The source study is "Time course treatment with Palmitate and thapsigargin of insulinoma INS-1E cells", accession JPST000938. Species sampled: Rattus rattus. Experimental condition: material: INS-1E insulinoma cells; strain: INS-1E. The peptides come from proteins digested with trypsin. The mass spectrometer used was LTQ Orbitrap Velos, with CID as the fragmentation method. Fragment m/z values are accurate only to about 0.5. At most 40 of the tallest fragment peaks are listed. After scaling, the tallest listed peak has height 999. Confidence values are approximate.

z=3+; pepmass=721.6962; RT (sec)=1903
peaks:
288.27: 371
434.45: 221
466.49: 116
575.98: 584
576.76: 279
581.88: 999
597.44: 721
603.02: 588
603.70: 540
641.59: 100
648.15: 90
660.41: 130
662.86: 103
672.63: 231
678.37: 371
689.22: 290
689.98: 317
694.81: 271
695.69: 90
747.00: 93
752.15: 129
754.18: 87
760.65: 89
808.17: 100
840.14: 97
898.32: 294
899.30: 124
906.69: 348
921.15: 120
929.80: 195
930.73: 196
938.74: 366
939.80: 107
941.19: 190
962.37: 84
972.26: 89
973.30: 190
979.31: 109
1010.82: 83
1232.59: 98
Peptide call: [Acetyl]-AQDQGEK[iTRAQ8plex]ENPM[Oxidation]RELR (confidence 90%)
Chemical formula: C81[13C]7H147N28[15N]O32S | Monoisotopic mass: 2162.0693 Da | Error: -1.2 ppm | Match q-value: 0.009 | Precursor neutral mass: 2162.067 Da
Assignments: y_2 at 288.27, y_7²⁺ at 466.49, y_12³⁺ at 603.02, y_13³⁺ at 641.59, y_9²⁺ at 747.00, y_11²⁺ at 840.14, b_13²⁺ at 938.74, b_8 at 1232.59